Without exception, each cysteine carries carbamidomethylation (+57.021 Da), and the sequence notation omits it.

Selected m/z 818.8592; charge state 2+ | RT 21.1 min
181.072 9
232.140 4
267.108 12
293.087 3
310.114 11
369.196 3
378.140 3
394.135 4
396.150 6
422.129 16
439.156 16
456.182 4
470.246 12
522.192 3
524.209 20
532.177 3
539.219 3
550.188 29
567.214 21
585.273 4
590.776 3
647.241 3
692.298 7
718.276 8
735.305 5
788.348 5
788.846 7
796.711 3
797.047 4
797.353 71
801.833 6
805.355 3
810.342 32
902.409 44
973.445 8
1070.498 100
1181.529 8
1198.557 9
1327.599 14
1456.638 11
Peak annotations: 181.072 b1, 232.140 y2, 310.114 b2, 369.196 y3, 439.156 b3, 470.246 y4, 539.219 a4, 550.188 b4-NH3, 567.214 b4, 585.273 y5, 590.776 y11-H2O²⁺, 647.241 b5-NH3, 718.276 b6-NH3, 735.305 b6, 805.355 y7, 810.342 precursor-NH3²⁺, 902.409 y8, 973.445 y9, 1070.498 y10, 1181.529 y11-NH3, 1198.557 y11, 1327.599 y12, 1456.638 y13
Proposed peptide: [Carbamyl]-HEEQPAPGYDTHGR
Est. probability: 99%
Mods: carbamylation on the N-terminus; Molecular formula: C68H97N23O25; Theoretical neutral mass: 1635.7026 Da; Precursor error: +0.8 ppm; Explained intensity: 67%; Cleavages seen: 11 of 13; Protein: Tight junction protein 1 (TJP1, Q07157); Position in protein: 1157-1170; Measured neutral mass: 1635.704 Da; Stretches of unproven order: G8-Y9, G13-R14

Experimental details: The biological source of the sample is Homo sapiens. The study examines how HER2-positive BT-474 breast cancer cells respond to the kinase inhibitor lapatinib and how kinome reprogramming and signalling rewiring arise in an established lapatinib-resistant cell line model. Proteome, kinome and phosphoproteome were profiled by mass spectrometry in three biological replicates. Sample conditions: strain: BT-474; material: cultured breast cancer cells; extract: full proteome, hydrophilic strong anion exchange fractionation; fraction: 16. Enzymatic digestion was performed using trypsin. The fragments were produced by HCD.